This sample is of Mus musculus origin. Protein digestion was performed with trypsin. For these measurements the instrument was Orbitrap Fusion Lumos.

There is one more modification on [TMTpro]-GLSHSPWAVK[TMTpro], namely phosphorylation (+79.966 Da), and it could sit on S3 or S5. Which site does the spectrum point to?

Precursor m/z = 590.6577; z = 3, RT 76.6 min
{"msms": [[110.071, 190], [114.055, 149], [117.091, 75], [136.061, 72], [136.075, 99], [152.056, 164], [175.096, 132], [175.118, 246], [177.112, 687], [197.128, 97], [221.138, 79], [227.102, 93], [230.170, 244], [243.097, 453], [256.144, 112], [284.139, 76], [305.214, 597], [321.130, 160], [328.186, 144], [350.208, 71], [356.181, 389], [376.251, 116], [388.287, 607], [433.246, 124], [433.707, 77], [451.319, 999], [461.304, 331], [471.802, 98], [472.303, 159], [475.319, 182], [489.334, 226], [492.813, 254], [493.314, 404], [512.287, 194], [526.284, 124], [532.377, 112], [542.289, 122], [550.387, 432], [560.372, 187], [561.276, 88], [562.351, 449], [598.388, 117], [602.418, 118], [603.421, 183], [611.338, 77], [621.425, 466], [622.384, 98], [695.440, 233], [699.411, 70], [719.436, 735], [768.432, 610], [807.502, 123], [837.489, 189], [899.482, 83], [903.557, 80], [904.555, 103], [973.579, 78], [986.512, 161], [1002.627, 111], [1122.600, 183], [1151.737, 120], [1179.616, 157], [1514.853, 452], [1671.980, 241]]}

Site = S5; peptide = [TMTpro]-GLSHS[Phospho]PWAVK[TMTpro]. Putting the modification on S5 matches b4(2+) at 350.208, b3 at 562.351 and b4 at 699.411; putting it on S3 does not.

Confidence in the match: high
Assignments: 110.071 = Imm-H, 305.214 = whole tag, 350.208 = b4(2+), 433.246 = b6-H3PO4(2+), 433.707 = b5(2+), 451.319 = y1, 475.319 = b2, 526.284 = b7-H3PO4(2+), 532.377 = y2-H2O, 550.387 = y2, 562.351 = b3, 611.338 = b9-H3PO4(2+), 621.425 = y3, 699.411 = b4, 768.432 = b5-H3PO4, 807.502 = y4, 904.555 = y5, 973.579 = y6-H3PO4, 1122.600 = b8-H3PO4